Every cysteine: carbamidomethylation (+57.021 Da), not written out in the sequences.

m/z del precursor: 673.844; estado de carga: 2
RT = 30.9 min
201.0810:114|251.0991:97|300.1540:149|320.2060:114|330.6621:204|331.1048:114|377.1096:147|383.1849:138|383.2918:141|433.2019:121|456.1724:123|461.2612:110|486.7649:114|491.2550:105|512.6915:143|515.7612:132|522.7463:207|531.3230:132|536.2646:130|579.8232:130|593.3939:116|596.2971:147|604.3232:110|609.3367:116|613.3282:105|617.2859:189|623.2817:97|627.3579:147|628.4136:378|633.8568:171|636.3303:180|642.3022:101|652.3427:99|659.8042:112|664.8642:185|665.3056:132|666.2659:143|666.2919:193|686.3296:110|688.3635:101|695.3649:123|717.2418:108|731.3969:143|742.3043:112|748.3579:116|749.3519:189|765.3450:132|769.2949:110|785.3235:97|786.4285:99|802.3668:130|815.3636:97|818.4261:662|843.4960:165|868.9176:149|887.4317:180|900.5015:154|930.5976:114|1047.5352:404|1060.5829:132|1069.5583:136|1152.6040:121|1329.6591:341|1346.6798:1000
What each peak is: y6 at 731.3969, y7 +S at 818.4261, y9 +TQ at 1047.5352, b3 +EAV at 300.1540, y9-NH3 2+ at 515.7612, b4-H2O at 383.1849, p at 1346.6798
Leading candidate: EAVTQSQLEDVK
ID confidence: 0.90
Calculated mass: 1345.6725 Da; Matched intensity: 25%; Cleavages seen: 3 of 11; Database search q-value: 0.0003; Measured neutral mass: 1345.673 Da; Order taken from the database: E1-V3, T4-Q5, Q7-K12

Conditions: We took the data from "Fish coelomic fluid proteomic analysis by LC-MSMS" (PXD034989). Digest: trypsin. Instrument of acquisition: timsTOF Pro.